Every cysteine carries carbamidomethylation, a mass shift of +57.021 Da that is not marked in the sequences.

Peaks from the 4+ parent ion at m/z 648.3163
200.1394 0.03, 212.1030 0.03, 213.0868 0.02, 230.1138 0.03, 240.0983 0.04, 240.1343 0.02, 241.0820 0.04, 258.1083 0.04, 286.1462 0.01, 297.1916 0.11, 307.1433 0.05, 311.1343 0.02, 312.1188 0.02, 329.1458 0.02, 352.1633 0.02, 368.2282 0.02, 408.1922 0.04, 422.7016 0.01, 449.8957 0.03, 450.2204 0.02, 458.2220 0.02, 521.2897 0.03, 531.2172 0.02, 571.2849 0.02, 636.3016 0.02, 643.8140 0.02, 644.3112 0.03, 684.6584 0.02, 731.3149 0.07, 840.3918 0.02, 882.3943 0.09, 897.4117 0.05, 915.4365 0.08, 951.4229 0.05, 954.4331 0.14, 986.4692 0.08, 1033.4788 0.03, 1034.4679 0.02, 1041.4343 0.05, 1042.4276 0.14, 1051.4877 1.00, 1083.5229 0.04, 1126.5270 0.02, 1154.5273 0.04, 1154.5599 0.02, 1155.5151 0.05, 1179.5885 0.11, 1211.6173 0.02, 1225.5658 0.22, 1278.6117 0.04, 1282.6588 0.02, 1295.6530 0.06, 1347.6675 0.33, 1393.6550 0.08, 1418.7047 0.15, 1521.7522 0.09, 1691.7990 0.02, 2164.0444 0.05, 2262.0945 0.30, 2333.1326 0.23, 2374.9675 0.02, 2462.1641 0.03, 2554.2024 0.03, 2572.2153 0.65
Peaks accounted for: 307.1433 y2 | 408.1922 y3 | 636.3016 y5 | 840.3918 y7 | 897.4117 y8 | 954.4331 y9 | 1051.4877 y10 | 1179.5885 y11 | 1347.6675 y13 | 449.8957 y13^3 | 1418.7047 y14 | 2262.0945 y21 | 2333.1326 y22 | 2462.1641 y23 | 258.1083 b2 | 329.1458 b3 | 1033.4788 y10-H2O | 1034.4679 y10-NH3 | 240.0983 b2-H2O | 241.0820 b2-NH3 | 311.1343 b3-H2O | 312.1188 b3-NH3 | 882.3943 b8-NH3 | 1041.4343 b9-H2O | 1042.4276 b9-NH3 | 1154.5273 b10-H2O | 1155.5151 b10-NH3 | 1225.5658 b11-H2O | 1393.6550 b13-H2O | 1521.7522 b14-H2O | 1083.5229 b21-NH3^2 | 230.1138 a2 | 643.8140 precursor-H2O^4 | 200.1394 int(AK) | 212.1030 int(PGG) | 240.1343 int(APA) | 297.1916 int(PAK) | 368.2282 int(APAK) | 531.2172 int(PGGGFD) | 571.2849 int(PSRTE) | 731.3149 int(PSRTEC)
Proposed sequence: QEAPSRTECIAPAKPGGGFDLTCK
Match confidence: 0.99
Lower-ranked matches: none in contention
Modified residues: only the fixed ones
Theoretical neutral mass: 2589.2316 Da
Precursor error: +1.7 ppm
Explained intensity: 74%
Cleavages seen: 13 of 23
Termini: one end was not made by the enzyme
Residues whose order the peaks leave open: P4-I10, P12-A13, G18-F19, D20-L21, C23-K24

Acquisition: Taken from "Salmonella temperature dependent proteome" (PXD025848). Sample species: Salmonella enterica subsp. enterica serovar Typhimurium str. 14028S. The sample was digested using trypsin. Source instrument: Q Exactive.